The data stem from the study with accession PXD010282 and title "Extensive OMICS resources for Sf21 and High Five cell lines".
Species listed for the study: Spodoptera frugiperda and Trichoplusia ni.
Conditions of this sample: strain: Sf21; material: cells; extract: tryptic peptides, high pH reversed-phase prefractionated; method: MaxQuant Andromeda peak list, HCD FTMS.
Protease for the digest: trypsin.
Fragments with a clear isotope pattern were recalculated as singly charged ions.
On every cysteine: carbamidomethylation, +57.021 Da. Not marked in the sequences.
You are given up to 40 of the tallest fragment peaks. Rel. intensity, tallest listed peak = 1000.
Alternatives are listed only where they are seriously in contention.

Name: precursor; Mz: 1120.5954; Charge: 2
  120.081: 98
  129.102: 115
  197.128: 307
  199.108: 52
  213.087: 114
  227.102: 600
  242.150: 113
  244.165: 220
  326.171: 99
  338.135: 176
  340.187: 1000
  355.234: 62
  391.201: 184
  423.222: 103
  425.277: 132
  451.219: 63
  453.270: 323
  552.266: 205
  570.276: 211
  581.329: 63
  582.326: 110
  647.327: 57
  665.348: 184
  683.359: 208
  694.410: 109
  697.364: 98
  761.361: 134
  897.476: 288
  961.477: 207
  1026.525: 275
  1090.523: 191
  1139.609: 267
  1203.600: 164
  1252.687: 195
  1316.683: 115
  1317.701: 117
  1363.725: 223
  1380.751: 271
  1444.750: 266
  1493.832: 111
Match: ITEPELIQLLESLNQQM[+15.9949]PK (99%)
PTMs: oxidation on M17; Theoretical neutral mass: 2239.1770 Da; Intensity explained: 77%; Cleavages seen: 11 of 18; Residues the ladder does not order: I1-E5, S12-L13, P18-K19
Identified fragments: y1-H2O at 129.102 | b2-H2O at 197.128 | y2 at 244.165 | b3-H2O at 326.171 | PEL internal at 340.187 | LIQ internal at 355.234 | y3 at 391.201 | b4-H2O at 423.222 | PELI internal at 453.270 | b5-H2O at 552.266 | b5 at 570.276 | PELIQ internal at 581.329 | y5 at 647.327 | b6-H2O at 665.348 | b6 at 683.359 | PELIQL internal at 694.410 | y6-CH4SO at 697.364 | y6 at 761.361 | y8-CH4SO at 897.476 | y8 at 961.477 | y9-CH4SO at 1026.525 | y9 at 1090.523 | y10-CH4SO at 1139.609 | y10 at 1203.600 | y11-CH4SO at 1252.687 | y11 at 1316.683 | y12-CH4SO at 1380.751 | y12 at 1444.750 | y13-CH4SO at 1493.832